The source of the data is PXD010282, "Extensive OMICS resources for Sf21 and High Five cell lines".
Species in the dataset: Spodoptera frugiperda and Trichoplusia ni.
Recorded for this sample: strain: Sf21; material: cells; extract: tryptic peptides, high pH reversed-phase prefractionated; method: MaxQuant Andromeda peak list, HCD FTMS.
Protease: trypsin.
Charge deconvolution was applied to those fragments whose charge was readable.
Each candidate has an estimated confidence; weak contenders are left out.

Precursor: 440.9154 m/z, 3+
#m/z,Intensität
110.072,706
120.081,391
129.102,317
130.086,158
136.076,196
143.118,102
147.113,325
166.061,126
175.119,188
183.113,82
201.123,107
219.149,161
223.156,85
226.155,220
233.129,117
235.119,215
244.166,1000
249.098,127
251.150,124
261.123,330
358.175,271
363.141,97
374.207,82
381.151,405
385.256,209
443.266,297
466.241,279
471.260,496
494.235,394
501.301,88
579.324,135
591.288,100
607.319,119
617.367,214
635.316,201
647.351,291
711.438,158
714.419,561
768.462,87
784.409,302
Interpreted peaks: 147.113 [y1 +K]; 244.166 [y2 +P]; 617.367 [y5 +PYI]; 714.419 [y6 +P]; 494.235 [b4]; 607.319 [b5 +L]; 129.102 [y1-H2O]; 130.086 [y1-NH3]; 226.155 [y2-H2O]; 201.123 [a2]; 466.241 [a4]; 579.324 [a5]; 223.156 [int. HL-CO]; 233.129 [int. PY-CO]; 251.150 [int. HL]; 261.123 [int. PY]; 358.175 [int. PPY]; 374.207 [int. PYI]; 381.151 [int. DQH]; 471.260 [int. LPPY]; 110.072 [imm. H]; 136.076 [imm. Y]
Possible peptides:
  LDQHLPPYIPK (near certain, 99%)
Modified residues: none
Chemical formula: C63H97N15O16
Mass error: +0.5 ppm
Share of listed intensity explained: 67%
Neutral mass: 1319.724 Da